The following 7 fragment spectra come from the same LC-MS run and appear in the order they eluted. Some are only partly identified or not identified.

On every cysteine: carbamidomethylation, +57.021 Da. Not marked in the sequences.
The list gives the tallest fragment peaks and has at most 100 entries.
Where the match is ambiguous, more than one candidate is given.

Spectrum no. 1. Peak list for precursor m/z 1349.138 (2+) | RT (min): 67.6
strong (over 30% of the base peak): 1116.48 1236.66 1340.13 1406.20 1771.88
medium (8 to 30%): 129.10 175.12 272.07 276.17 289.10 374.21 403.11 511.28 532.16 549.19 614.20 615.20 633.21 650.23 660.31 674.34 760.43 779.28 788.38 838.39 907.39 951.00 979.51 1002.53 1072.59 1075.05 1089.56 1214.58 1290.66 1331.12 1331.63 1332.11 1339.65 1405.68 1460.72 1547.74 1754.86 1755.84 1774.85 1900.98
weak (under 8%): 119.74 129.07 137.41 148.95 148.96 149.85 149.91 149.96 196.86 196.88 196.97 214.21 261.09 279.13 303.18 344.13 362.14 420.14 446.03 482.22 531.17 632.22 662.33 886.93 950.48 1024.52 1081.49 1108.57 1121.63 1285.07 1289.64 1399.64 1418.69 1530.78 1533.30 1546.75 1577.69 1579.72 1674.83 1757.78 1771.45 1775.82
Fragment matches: 175.12 (y1 +R), 303.18 (y2 +Q), 374.21 (y3 +A), 511.28 (y4 +H), 674.34 (y5 +Y), 788.38 (y6 +N), 1002.53 (y8 +TI), 1089.56 (y9 +S), 1289.64 (y11 +SL), 1418.69 (y12 +E), 1546.75 (y13 +Q), 1674.83 (y14 +Q), 1771.88 (y15 +P), 950.48 (y16^2 +K), 289.10 (b2 +QC), 420.14 (b3 +M), 549.19 (b4 +E), 650.23 (b5 +T), 1754.86 (y15-NH3), 272.07 (b2-NH3), 403.11 (b3-NH3), 531.17 (b4-H2O), 532.16 (b4-NH3), 632.22 (b5-H2O), 633.21 (b5-NH3), 779.28 (b6-H2O), 907.39 (b7-H2O), 1339.65 (precursor-H2O^2), 1340.13 (precursor-NH3^2), 261.09 (int ME), 276.17 (int FK), 344.13 (int MET-H2O), 362.14 (int MET)
Leading candidate: QCMETFKPQQESLSTINYHAQR at M+1
Est. probability: 95%
Formula: C114H178N34O38S2; Share of listed intensity explained: 46%; Taxon: Candida albicans; Stretches of unproven order: Q1-C2, S12-L13, T15-I16

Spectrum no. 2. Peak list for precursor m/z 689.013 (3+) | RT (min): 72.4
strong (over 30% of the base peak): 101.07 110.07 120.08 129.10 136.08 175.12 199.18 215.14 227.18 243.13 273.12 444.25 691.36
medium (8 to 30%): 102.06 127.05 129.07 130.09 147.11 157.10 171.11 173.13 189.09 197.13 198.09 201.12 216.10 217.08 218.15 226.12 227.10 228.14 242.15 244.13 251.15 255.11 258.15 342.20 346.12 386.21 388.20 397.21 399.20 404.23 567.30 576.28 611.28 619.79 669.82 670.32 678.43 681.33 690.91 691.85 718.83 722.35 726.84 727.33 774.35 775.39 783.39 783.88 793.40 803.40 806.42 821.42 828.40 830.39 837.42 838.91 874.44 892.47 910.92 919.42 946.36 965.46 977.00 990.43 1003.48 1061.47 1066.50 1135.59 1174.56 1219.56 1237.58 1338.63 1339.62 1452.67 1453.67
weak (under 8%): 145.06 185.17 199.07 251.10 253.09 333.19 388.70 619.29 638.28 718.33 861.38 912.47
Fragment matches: 175.12 (y1 +R), 404.23 (y3 +TQ), 567.30 (y4 +Y), 681.33 (y5 +N), 828.40 (y6 +F), 965.46 (y7 +H), 1066.50 (y8 +T), 1237.58 (y10 +GN), 619.29 (y10^2), 1338.63 (y11 +T), 669.82 (y11^2), 1453.67 (y12 +N[Deamidated]), 727.33 (y12^2), 783.88 (y13^2 +I), 227.18 (b2 +IL), 1219.56 (y10-H2O), 718.33 (y12-H2O^2), 910.92 (y16-H2O^2), 199.18 (a2), 255.11 (int GSQ-H2O), 258.15 (int LGS), 273.12 (int GSQ), 386.21 (int LGSQ), 101.07 (imm. Q), 110.07 (imm. H), 120.08 (imm. F), 136.08 (imm. Y), 619.79 (y10^2 M+1), 670.32 (y11^2 M+1), 718.83 (y12-H2O^2 M+1), 1339.62 (y11 M+1)
Leading candidate: ILGSQIN[Deamidated]TGNTHFNYTQR
Est. probability: 75%
Competing matches: ILGSQINTGNTHFNYTQR at M+1 (10%); ILGSQ[Deamidated]INTGNTHFNYTQR (10%)
Taxon: Candida albicans

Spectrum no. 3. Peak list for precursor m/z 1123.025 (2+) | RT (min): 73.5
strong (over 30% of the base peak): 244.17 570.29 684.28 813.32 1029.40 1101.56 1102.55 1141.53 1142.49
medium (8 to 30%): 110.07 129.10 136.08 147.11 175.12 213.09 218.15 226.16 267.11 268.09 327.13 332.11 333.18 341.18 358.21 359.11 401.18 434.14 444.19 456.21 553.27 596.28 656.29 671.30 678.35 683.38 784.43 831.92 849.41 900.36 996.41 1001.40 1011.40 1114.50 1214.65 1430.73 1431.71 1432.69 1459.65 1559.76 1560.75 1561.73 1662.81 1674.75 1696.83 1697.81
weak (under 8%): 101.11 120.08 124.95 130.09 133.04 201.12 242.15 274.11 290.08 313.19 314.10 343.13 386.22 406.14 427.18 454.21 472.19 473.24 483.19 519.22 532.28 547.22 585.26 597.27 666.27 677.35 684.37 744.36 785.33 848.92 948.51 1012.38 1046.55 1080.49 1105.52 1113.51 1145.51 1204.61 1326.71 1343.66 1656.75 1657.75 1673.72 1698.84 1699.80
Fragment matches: 147.11 (y1 +K), 244.17 (y2 +P), 358.21 (y3 +N), 473.24 (y4 +D), 570.29 (y5 +P), 683.38 (y6 +L), 784.43 (y7 +T), 1101.56 (y10 +PGY), 1214.65 (y11 +I), 1430.73 (y13 +SE), 1559.76 (y14 +E), 1696.83 (y15 +H), 848.92 (y15^2), 274.11 (b3 +SGE), 434.14 (b4 +C), 547.22 (b5 +I), 684.28 (b6 +H), 813.32 (b7 +E), 900.36 (b8 +S), 1029.40 (b9 +E), 1142.49 (b10 +I), 1459.65 (b13 +PGY), 129.10 (y1-H2O), 130.09 (y1-NH3), 226.16 (y2-H2O), 341.18 (y3-NH3), 456.21 (y4-NH3), 553.27 (y5-NH3), 666.27 (b6-H2O), 1011.40 (b9-H2O), 406.14 (a4), 519.22 (a5), 656.29 (a6), 785.33 (a7), 1114.50 (a10), 1113.51 (precursor-NH3^2), 213.09 (int PD), 267.11 (int HE), 290.08 (int EC), 327.13 (int PDN), 483.19 (int HESE), 532.28 (int PGYTL), 101.11 (imm. K), 110.07 (imm. H), 133.04 (imm. C(cam)), 136.08 (imm. Y), 849.41 (y15^2 M+1), 1560.75 (y14 M+1)
Leading candidate: SGECIHESEIPGYTLPDNPK at M+2
Est. probability: 99%
Formula: C96H147N25O35S; Share of listed intensity explained: 63%; Taxon: Candida albicans; Stretches of unproven order: S1-E3, P11-Y13

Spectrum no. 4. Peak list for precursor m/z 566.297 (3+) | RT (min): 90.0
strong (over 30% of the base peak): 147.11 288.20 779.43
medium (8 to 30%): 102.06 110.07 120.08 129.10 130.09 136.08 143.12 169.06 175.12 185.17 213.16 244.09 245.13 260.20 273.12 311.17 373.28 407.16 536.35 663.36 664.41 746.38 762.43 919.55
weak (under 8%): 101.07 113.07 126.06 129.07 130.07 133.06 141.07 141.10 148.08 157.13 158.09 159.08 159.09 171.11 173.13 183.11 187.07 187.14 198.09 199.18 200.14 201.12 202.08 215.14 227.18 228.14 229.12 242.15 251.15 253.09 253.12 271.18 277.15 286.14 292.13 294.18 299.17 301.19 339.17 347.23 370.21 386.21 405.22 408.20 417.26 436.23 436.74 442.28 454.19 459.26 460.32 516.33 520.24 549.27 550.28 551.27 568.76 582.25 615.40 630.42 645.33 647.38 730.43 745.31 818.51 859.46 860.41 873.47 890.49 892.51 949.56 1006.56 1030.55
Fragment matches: 175.12 (y1 +R), 417.26 (y3 +NK), 516.33 (y4 +V), 615.40 (y5 +V), 730.43 (y6 +D), 1030.55 (y8 +NW), 158.09 (y1-NH3), 110.07 (imm. H), 159.09 (imm. W)
Leading candidate: LWDHINWDVVNKR at M+2
Est. probability: 45%
Competing matches: LWDHIN[Deamidated]WDVVNKR at M+1 (15%); something unlisted (40%)

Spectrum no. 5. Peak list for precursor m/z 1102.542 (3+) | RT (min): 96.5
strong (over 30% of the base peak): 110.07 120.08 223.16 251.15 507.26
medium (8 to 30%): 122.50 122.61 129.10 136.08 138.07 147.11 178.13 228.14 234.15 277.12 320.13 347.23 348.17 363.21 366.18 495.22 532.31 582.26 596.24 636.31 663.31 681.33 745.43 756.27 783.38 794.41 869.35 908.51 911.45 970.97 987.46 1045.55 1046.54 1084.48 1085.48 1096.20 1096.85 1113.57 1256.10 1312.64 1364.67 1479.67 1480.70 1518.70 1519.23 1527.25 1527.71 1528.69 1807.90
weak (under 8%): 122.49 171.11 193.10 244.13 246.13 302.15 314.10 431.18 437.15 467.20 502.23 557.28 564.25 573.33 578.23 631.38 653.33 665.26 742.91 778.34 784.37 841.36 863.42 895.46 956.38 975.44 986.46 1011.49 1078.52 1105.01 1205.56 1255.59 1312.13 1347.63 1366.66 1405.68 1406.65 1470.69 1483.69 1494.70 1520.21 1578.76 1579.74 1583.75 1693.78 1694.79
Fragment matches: 147.11 (y1 +K), 234.15 (y2 +S), 347.23 (y3 +L), 532.31 (y5 +GQ), 631.38 (y6 +V), 745.43 (y7 +N), 1045.55 (y9 +HY), 1364.67 (y12 +GFD), 1479.67 (y13 +D), 1578.76 (y14 +V), 1693.78 (y15 +D), 911.45 (y16^2 +K), 1255.59 (y23^2), 1312.13 (y24^2 +I), 1527.25 (y28^2), 1583.75 (y29^2 +I), 251.15 (b2 +HI), 366.18 (b3 +D), 495.22 (b4 +E), 582.26 (b5 +S), 681.33 (b6 +V), 794.41 (b7 +I), 895.46 (b8 +T), 863.42 (b16^2), 129.10 (y1-H2O), 1347.63 (y12-NH3), 1518.70 (y28-NH3^2), 348.17 (b3-H2O), 564.25 (b5-H2O), 663.31 (b6-H2O), 1078.52 (b10-H2O), 1807.90 (b17-NH3), 1406.65 (b26-NH3^2), 1470.69 (b27-NH3^2), 223.16 (a2), 653.33 (a6), 1096.20 (precursor-NH3^3), 171.11 (int VA), 244.13 (int DK), 320.13 (int DGF), 110.07 (imm. H), 120.08 (imm. F), 136.08 (imm. Y), 1256.10 (y23^2 M+1), 1312.64 (y24^2 M+1), 1694.79 (y15 M+1)
Leading candidate: HIDESVITNSVATDKDVDGFDHYNVGQLSK at M+2
Est. probability: 65%
Competing matches: HIDESVITN[Deamidated]SVATDKDVDGFDHYNVGQLSK at M+1 (35%)
Taxon: Candida albicans

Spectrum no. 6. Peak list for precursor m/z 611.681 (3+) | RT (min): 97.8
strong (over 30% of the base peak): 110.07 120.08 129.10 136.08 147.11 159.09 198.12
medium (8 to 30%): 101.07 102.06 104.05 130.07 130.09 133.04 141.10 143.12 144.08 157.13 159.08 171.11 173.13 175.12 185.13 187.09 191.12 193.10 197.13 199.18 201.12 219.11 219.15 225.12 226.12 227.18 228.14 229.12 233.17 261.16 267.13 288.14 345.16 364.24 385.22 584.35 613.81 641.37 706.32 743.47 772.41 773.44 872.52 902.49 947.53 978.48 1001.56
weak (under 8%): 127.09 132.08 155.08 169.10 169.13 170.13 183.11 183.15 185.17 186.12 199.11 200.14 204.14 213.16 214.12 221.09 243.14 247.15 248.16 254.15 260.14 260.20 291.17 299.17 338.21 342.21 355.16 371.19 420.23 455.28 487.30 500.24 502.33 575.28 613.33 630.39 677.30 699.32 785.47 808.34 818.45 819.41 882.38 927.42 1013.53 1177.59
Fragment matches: 147.11 (y1 +K), 291.17 (y3 +GS), 487.30 (y5 +PV), 584.35 (y6 +P), 641.37 (y7 +G), 772.41 (y8 +M), 229.12 (b2 +ID), 342.21 (b3 +I), 455.28 (b4 +I), 947.53 (b9), 129.10 (y1-H2O), 130.09 (y1-NH3), 872.52 (b8-H2O), 201.12 (a2), 104.05 (imm. M), 110.07 (imm. H)
Leading candidate: IDIIIHNAGIMGPPVGSK at M+1
Est. probability: 98%
Formula: C82H138N22O23S; Share of listed intensity explained: 21%; Taxon: Candida albicans; Stretches of unproven order: I1-D2, I5-G9, P14-V15, G16-S17

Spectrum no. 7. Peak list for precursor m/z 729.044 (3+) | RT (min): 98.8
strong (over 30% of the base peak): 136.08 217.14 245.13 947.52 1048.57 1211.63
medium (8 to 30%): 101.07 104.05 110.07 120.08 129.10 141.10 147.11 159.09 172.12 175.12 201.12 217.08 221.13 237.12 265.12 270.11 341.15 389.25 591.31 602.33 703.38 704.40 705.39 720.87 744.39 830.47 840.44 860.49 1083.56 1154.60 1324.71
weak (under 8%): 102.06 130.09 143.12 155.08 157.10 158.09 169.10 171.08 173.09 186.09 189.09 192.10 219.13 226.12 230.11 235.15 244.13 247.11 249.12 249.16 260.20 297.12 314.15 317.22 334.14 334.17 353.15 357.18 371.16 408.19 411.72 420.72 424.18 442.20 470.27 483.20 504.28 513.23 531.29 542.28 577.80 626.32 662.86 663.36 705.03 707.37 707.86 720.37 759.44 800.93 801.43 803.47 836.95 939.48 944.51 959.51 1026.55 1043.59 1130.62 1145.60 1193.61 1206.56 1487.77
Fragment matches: 175.12 (y1 +R), 531.29 (y5), 602.33 (y6 +A), 703.38 (y7 +T), 840.44 (y8 +H), 420.72 (y8^2), 1026.55 (y10 +SV), 1083.56 (y11 +G), 542.28 (y11^2), 1154.60 (y12 +A), 577.80 (y12^2), 1324.71 (y14 +GI), 662.86 (y14^2), 1487.77 (y15 +Y), 744.39 (y15^2), 800.93 (y16^2 +L), 705.03 (y22^3), 169.10 (b2 +AP), 226.12 (b3 +G), 341.15 (b4 +D), 442.20 (b5 +T), 513.23 (b6 +A), 158.09 (y1-NH3), 411.72 (y8-H2O^2), 424.18 (b5-H2O), 141.10 (a2), 230.11 (int TAG), 244.13 (int TAA), 270.11 (int PGD), 357.18 (int GLAD), 371.16 (int PGDT), 110.07 (imm. H), 136.08 (imm. Y), 663.36 (y14^2 M+1), 801.43 (y16^2 M+1)
Leading candidate: APGDTAALYGIAGSVHTAGLADR at M+1
Est. probability: 99%
Formula: C94H150N28O32; Share of listed intensity explained: 32%; Taxon: Candida albicans; Stretches of unproven order: G10-I11, S14-V15, G19-D22

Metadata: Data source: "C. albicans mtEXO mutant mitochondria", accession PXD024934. The sample originates from Candida albicans. The study examines how loss of the main mitochondrial RNA-degrading complex (mtEXO) changes the mitochondrial proteome of Candida albicans. Proteins from mitochondria isolated from mutant and control strains were compared by LC-MS/MS. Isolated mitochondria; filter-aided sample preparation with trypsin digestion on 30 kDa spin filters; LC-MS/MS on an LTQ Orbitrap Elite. The sample: material: isolated mitochondria; extract: FASP trypsin digest. Protease for the digest: trypsin. The measurements used LTQ Orbitrap Elite as the mass spectrometer and HCD for fragmentation.